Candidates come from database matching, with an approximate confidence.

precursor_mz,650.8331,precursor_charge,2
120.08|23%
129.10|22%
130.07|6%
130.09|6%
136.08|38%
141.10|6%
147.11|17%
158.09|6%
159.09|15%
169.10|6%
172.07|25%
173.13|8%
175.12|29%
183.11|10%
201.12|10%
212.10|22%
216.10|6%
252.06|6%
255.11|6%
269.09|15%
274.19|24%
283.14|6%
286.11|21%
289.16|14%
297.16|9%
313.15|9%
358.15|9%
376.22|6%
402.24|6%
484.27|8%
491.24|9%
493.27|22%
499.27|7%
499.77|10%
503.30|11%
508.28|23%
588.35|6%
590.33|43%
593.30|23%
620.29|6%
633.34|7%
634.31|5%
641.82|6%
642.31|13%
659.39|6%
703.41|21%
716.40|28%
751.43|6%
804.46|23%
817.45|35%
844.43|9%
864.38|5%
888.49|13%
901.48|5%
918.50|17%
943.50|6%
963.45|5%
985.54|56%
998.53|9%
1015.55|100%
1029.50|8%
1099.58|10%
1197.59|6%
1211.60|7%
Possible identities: {"NGNPNTLSTIGGR": "99%"}
Modifications: none | Formula: C52H89N19O20 | Bond coverage: 10 of 12
Peaks accounted for:
120.08|23% unassigned
129.10|22% unassigned
130.07|6% unassigned
130.09|6% unassigned
136.08|38% unassigned
141.10|6% unassigned
147.11|17% unassigned
158.09|6% y1-NH3
159.09|15% unassigned
169.10|6% unassigned
172.07|25% b2
173.13|8% LS-CO internal
175.12|29% y1
183.11|10% LS-H2O internal
201.12|10% LS internal
212.10|22% NP internal
216.10|6% NT internal
252.06|6% unassigned
255.11|6% unassigned
269.09|15% b3-NH3
274.19|24% unassigned
283.14|6% unassigned
286.11|21% b3
289.16|14% y3
297.16|9% unassigned
313.15|9% PNT internal
358.15|9% unassigned
376.22|6% unassigned
402.24|6% y4
484.27|8% unassigned
491.24|9% unassigned
493.27|22% unassigned
499.27|7% y10-H2O²⁺
499.77|10% y10-NH3²⁺
503.30|11% y5
508.28|23% y10²⁺
588.35|6% unassigned
590.33|43% y6
593.30|23% unassigned
620.29|6% unassigned
633.34|7% unassigned
634.31|5% unassigned
641.82|6% unassigned
642.31|13% unassigned
659.39|6% unassigned
703.41|21% y7
716.40|28% unassigned
751.43|6% unassigned
804.46|23% y8
817.45|35% unassigned
844.43|9% unassigned
864.38|5% unassigned
888.49|13% unassigned
901.48|5% y9-NH3
918.50|17% y9
943.50|6% unassigned
963.45|5% unassigned
985.54|56% unassigned
998.53|9% y10-NH3
1015.55|100% y10
1029.50|8% unassigned
1099.58|10% unassigned
1197.59|6% unassigned
1211.60|7% unassigned

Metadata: Protease used: trypsin. Mass spectrometer Q Exactive HF, fragmentation HCD.